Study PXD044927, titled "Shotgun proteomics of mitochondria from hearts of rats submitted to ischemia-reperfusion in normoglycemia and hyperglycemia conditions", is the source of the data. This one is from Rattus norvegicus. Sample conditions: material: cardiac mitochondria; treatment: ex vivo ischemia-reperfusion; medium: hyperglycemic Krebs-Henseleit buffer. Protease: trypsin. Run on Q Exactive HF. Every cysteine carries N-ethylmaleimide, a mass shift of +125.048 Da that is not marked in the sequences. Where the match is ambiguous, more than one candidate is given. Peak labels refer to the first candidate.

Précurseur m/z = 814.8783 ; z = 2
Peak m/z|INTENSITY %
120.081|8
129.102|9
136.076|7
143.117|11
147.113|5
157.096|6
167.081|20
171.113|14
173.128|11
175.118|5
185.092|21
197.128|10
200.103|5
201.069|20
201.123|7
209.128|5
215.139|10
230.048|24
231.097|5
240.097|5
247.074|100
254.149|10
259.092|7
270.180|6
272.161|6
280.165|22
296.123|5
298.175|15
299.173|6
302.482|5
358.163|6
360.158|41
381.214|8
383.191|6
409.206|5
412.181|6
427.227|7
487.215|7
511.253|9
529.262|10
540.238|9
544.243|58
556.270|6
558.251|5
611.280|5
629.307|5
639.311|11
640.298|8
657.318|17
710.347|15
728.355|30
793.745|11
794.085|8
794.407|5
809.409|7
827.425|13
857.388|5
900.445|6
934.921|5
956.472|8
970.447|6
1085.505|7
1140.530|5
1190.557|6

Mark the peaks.
247.074 = y1 +C; 360.158 = y2 +I; 544.243 = y4 +PS; 171.113 = b2 +AV; 272.161 = b3 +T; 529.262 = b6 +EGA; 657.318 = b7 +Q; 728.355 = b8 +A; 827.425 = b9 +V; 956.472 = b10 +E; 1085.505 = b11 +E; 254.149 = b3-H2O; 383.191 = b4-H2O; 511.253 = b6-H2O; 639.311 = b7-H2O; 640.298 = b7-NH3; 710.347 = b8-H2O; 809.409 = b9-H2O; 143.117 = a2; 157.096 = int. PS-CO; 167.081 = int. PS-H2O; 173.128 = int. VT-CO; 185.092 = int. PS; 200.103 = int. AQ; 201.123 = int. VT; 231.097 = int. TE; 259.092 = int. EE; 280.165 = int. PSI-H2O; 298.175 = int. PSI; 299.173 = int. QAV; 358.163 = int. VEE

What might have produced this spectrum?
#1 AVTEGAQAVEEPSIC (99%)

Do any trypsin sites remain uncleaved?
Zero missed sites.

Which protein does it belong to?
NADH-ubiquinone oxidoreductase 75 kDa subunit, mitochondrial (Ndufs1, Q66HF1), residues 713 to 727.

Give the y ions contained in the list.
y1, y2 and y4.